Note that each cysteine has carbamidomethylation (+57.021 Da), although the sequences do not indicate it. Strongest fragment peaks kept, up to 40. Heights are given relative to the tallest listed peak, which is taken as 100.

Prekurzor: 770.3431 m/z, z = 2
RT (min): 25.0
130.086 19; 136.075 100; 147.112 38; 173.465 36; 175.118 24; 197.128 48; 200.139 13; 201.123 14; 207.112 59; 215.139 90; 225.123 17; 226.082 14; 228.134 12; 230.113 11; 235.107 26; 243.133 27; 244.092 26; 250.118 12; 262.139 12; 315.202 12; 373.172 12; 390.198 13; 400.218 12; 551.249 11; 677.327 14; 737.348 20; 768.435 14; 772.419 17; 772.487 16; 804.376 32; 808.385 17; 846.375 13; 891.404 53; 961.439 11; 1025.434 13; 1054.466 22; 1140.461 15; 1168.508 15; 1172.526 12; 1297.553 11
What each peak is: y1 (147.11); y2 (262.14); y3 (390.20); y7 (804.38); y8 (891.40); y9 (1054.47); y10 (1168.51); y11 (1297.55); b2 (243.13); y1-NH3 (130.09); y3-NH3 (373.17); b2-H2O (225.12); a2 (215.14); internal EN-H2O (226.08); internal EN (244.09); immonium Y (136.08)
Suggested sequence: EIENYSGDELQDK
Est. probability: 99%
Molecular formula: C64H98N16O28 | Precursor error: -1.3 ppm | Backbone bonds with an ion: 8 of 12 | Measured neutral mass: 1538.672 Da | Order not fixed by the main ion series: E1-I2, G7-L10

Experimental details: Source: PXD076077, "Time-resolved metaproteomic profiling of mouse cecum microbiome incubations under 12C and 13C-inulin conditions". Mouse cecal microbial communities were incubated anaerobically in diluted medium with inulin, either unlabeled or uniformly 13C-labeled, to trace substrate assimilation into proteins by proteomic stable isotope probing. Samples were taken over a 24-hour time course (0–24 h) with biological replicates and analysed by label-free metaproteomics. The digesting enzyme was trypsin. Run on Orbitrap Fusion, fragmented with HCD.